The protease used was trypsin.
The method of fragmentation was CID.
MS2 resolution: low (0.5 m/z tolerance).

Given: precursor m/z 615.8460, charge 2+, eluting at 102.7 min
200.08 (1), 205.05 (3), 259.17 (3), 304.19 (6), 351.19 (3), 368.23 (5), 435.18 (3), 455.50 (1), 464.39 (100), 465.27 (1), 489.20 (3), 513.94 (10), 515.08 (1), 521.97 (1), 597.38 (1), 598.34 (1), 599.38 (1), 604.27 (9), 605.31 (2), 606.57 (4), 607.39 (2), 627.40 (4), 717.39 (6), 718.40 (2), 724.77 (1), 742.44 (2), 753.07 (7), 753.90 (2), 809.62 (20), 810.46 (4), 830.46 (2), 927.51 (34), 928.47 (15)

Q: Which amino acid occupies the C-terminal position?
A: R, that is, arginine.

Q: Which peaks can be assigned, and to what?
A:
489.20	y5+
604.27	y6+
717.39	y7+
927.51	y9+
464.39	y9++
513.94	y10++
205.05	b2+
304.19	b3+
627.40	b6+
742.44	b7+
605.31	y6+ isotope
718.40	y7+ isotope
928.47	y9+ isotope

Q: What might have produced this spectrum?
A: FGVPLIDGGTVR - 99%